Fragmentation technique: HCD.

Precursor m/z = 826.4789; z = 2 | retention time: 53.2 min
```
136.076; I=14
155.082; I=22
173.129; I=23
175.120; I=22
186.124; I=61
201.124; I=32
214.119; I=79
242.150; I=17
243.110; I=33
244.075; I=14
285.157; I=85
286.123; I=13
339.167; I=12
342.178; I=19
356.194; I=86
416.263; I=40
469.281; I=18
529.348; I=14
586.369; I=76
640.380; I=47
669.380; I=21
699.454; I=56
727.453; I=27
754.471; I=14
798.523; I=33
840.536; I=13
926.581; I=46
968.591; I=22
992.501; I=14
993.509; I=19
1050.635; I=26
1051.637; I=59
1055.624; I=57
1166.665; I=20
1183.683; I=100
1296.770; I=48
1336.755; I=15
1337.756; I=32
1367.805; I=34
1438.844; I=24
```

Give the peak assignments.
y(11)+ (1183.683); b(4)+ (356.194); b(3)+ (285.157); b(2)+ (214.119); y(6)+ (586.369); a(2)+ (186.124); y(10)+ (1055.624); y(7)+ (699.454); y(12)+ (1296.770); y(12)-NH3++ (640.380); y(9)+ (926.581); y(4)+ (416.263); y(13)+ (1367.805); y(8)+ (798.523); y(14)+ (1438.844); y(1)+ (175.120); y(11)-NH3+ (1166.665); b(5)+ (469.281); int(IQ) (242.150); y(5)+ (529.348); b(4)-NH3+ (339.167)

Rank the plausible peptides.
NVAAIQEQVLGLGALR
Match probability: 0.99

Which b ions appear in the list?
b2, b3, b4 and b5.

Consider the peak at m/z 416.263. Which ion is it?
m/z 416.263 is labelled y(4)+, which refers to the last 4 residues (GALR), charge 1+.

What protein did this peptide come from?
Hsp70-binding protein 1 (HSPBP1, Q9NZL4), residues 175 to 190.